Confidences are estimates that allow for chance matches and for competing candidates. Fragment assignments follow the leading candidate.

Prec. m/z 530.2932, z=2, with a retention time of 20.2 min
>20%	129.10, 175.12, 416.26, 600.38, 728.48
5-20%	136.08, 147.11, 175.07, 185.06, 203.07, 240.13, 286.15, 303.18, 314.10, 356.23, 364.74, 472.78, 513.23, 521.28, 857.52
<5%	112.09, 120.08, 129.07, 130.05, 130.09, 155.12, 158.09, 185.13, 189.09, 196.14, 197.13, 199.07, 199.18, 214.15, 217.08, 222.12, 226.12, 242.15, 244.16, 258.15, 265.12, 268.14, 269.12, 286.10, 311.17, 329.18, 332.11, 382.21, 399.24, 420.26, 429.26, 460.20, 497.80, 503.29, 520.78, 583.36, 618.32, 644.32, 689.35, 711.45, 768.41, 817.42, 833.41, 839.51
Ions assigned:
y(1): 175.12
y(2): 303.18
y(3): 416.26
y(5): 600.38
y(6): 728.48
y(6) 2+: 364.74
y(7): 857.52
y(7) 2+: 429.26
y(8) 2+: 472.78
b(2): 203.07
b(3): 332.11
b(4): 460.20
b(6): 644.32
y(1)-NH3: 158.09
y(2)-NH3: 286.15
y(3)-NH3: 399.24
y(5)-NH3: 583.36
y(6)-NH3: 711.45
y(6)-NH3 2+: 356.23
y(7)-H2O: 839.51
y(7)-H2O 2+: 420.26
b(2)-H2O: 185.06
b(3)-H2O: 314.10
b(5)-H2O: 513.23
a(2): 175.07
prec-H2O 2+: 521.28
internal-AI: 185.13
internal-SE-CO: 189.09
internal-SE-H2O: 199.07
internal-LQ-CO: 214.15
internal-SE: 217.08
internal-EK-H2O: 240.13
internal-LQ: 242.15
internal-EK: 258.15
internal-EKA-H2O: 311.17
internal-EKA: 329.18
imm(R-NH3): 112.09
Assignment: DSEKAILQR - 99%
PTMs: none
Calculated monoisotopic mass: 1058.5720 Da
Precursor mass error: -0.2 ppm
Order not shown by the fragments: A5-I6

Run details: Conditions of this sample: run type: standard. For these spectra the fragmentation method was HCD. No biological sample was used; the peptides were synthesised.